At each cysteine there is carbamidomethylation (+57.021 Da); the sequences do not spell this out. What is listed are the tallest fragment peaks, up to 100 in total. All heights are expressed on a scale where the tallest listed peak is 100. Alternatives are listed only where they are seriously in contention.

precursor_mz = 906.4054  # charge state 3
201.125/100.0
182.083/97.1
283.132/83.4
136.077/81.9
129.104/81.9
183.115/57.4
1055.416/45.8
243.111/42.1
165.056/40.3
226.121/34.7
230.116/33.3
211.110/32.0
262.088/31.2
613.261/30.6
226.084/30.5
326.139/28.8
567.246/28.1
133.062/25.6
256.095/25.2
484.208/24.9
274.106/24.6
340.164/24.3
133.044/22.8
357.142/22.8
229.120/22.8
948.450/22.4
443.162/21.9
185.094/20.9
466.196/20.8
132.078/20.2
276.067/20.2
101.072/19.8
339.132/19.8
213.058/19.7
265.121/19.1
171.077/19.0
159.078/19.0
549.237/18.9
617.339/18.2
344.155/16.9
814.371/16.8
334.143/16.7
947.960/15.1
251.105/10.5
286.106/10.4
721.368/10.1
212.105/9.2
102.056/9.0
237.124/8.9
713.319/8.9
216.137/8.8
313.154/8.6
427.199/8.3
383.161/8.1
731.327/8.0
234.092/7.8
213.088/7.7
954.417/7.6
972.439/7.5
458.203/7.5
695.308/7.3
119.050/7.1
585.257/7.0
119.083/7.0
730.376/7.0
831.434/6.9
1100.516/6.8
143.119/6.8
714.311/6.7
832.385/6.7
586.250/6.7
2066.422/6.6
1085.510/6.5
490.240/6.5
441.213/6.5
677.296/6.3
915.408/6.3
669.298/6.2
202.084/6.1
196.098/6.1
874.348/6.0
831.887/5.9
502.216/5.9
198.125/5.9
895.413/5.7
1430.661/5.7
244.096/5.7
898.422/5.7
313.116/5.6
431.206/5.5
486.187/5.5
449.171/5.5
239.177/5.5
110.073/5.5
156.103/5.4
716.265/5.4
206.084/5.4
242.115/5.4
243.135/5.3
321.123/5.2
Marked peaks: y1 +Y 182.083, y2 +T 283.132, y3 +C 443.162, y6 +SAD 716.265, y9 +PQN 1055.416, b2 +EV 229.120, b5 +DGT 502.216, b7 +TQ 731.327, b8 +T 832.385, y2-H2O 265.121, y12-H2O²⁺ 677.296, b2-H2O 211.110, b3-H2O 326.139, b4-H2O 383.161, b5-H2O 484.208, b6-H2O 585.257, b7-H2O 713.319, b7-NH3 714.311, b8-H2O 814.371, b9-H2O 915.408, b10-H2O 972.439, b11-H2O 1085.510, a1 102.056, a2 201.125, int(DGT-H2O) 256.095, int(DGT) 274.106, int(PQN) 340.164, int(PQNS) 427.199, int(TPQN) 441.213, int(PQNSAD) 613.261, imm Q 101.072, imm C(cam) 133.044, imm Y 136.077
Proposed sequence: EVDGTTQTTGIENSKTPQNSADCTY [90%]
Modified residues: only the fixed ones
Elemental formula: C109H173N31O48S
Precursor error: +6.4 ppm
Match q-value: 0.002
Precursor neutral mass: 2716.194 Da
Stretches of unproven order: E1-V2, D3-T5, T6-Q7, T9-T16, P17-N19, S20-D22

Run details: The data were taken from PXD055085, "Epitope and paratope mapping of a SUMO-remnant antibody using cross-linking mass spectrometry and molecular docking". The sample was taken from Oryctolagus sp. 'Rabbit_OD'. Recorded for this sample: material: purified SUMO-remnant antibody; treatment: cross-linked with NQTGG peptide (DSS). The digestion used chymotrypsin.